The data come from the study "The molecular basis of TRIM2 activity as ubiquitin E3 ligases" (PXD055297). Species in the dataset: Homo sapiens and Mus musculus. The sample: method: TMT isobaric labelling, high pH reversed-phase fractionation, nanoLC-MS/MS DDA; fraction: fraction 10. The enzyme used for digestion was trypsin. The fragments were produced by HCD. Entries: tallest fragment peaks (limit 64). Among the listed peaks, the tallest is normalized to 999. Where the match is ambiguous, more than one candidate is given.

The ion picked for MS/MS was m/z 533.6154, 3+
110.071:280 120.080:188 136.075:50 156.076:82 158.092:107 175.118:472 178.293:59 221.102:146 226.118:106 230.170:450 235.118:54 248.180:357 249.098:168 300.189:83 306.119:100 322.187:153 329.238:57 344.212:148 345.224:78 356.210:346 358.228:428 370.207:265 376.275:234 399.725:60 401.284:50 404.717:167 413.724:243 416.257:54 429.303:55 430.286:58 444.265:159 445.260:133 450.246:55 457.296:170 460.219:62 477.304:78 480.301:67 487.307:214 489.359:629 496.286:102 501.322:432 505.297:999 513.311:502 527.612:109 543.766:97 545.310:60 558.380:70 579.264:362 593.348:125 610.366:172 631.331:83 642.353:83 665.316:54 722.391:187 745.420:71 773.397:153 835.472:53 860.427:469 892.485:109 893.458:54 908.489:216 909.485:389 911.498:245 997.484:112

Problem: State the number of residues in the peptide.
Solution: Residue count: 11.

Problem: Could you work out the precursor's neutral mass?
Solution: A neutral mass of 1597.824 Da follows from (m/z − 1.00728) × 3.

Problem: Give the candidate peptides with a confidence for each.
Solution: (+229.16)-QFPHSMEPQLR
Chance of being right: 0.99

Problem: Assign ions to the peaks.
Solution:
- y1 +R, 175.118
- y3 +QL, 416.257
- y4 +P, 513.311
- y5 +E, 642.353
- y6 +M, 773.397
- y7 +S, 860.427
- y8 +H, 997.484
- b1 +(+229.16)-Q, 358.228
- b2 +F, 505.297
- b4++ +PH, 370.207
- b5++ +S, 413.724
- b7++ +ME, 543.766
- y1-NH3, 158.092
- y4-NH3, 496.286
- b5-H2O++, 404.717
- a2, 477.304
- precursor-H2O+++, 527.612
- internal PQ, 226.118
- internal PH, 235.118
- imm H, 110.071
- imm F, 120.080
- intact tag, 230.170

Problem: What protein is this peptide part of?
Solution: mRNA turnover protein 4 homolog (MRTO4, Q9UKD2, Homo sapiens), residues 144 to 154 (shared; other genes: 2).

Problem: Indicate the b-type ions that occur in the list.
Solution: b1, b2, b4, b5 and b7.